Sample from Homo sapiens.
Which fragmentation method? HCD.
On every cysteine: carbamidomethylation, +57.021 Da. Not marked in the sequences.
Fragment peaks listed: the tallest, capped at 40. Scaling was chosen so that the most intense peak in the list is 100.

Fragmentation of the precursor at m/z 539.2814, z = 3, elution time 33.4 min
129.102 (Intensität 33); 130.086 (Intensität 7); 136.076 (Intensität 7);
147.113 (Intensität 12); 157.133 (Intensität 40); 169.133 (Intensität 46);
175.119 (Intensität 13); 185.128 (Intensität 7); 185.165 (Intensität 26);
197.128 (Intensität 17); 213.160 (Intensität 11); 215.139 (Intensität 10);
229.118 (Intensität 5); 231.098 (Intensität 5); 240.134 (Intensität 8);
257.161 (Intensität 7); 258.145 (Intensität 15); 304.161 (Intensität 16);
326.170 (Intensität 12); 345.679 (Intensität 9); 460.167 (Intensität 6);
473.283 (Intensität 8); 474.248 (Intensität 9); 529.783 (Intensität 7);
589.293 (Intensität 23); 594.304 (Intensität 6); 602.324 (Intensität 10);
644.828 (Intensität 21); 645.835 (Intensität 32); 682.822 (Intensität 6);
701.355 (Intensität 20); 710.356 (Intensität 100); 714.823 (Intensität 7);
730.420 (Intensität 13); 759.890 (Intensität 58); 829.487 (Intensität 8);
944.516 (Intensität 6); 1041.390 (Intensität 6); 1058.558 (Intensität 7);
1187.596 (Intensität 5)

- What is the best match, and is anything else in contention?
  - PVEITEKETREER (confidence 99%)

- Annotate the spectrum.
  175.119 -> y(1), 304.161 -> y(2), 345.679 -> y(5)(2+), 474.248 -> y(7)(2+), 589.293 -> y(9)(2+), 645.835 -> y(10)(2+), 710.356 -> y(11)(2+), 759.890 -> y(12)(2+), 197.128 -> b(2), 326.170 -> b(3), 701.355 -> y(11)-H2O(2+), 169.133 -> a(2), 215.139 -> IT internal, 229.118 -> VE internal, 231.098 -> TE internal, 240.134 -> EK-H2O internal, 258.145 -> EK internal

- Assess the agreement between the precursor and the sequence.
  m/z calculated: 539.2810. Resulting error: +0.7 ppm.